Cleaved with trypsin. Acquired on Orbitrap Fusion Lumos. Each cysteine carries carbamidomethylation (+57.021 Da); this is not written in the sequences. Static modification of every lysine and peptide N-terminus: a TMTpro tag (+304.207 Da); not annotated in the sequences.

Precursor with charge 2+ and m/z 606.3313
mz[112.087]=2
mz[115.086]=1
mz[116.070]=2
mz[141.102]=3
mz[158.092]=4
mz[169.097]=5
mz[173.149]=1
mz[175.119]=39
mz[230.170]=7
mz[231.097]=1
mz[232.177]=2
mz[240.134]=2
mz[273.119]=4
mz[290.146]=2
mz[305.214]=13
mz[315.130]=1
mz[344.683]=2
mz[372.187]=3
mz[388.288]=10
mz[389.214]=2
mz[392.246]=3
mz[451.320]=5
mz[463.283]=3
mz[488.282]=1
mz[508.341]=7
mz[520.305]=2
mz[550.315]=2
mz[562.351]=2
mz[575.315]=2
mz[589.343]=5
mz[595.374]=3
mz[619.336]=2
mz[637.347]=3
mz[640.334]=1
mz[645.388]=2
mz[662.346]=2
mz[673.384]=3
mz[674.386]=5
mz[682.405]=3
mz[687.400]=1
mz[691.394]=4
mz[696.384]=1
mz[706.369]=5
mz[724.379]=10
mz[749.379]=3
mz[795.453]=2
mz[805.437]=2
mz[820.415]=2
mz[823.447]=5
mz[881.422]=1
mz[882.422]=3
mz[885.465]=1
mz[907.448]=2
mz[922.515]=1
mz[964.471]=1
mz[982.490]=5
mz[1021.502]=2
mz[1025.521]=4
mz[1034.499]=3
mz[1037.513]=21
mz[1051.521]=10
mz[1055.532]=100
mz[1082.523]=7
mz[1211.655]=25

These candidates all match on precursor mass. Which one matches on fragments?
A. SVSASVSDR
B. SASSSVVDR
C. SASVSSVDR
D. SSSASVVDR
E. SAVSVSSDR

B, that is, SASSSVVDR. b and y ions that find a matching peak: 5 for A, 15 for B, 11 for C, 11 for D and 8 for E.

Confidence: 99%
Peaks accounted for:
175.12	y1
290.15	y2
389.21	y3
488.28	y4
575.32	y5
662.35	y6
749.38	y7
820.42	y8
392.25	b1
463.28	b2
550.32	b3
637.35	b4
724.38	b5
823.45	b6
922.52	b7
158.09	y1-17
273.12	y2-17
372.19	y3-17
619.34	b4-18
706.37	b5-18
805.44	b6-18
696.38	a5
795.45	a6
1211.66	p
112.09	imm(R-17)
305.21	tag ion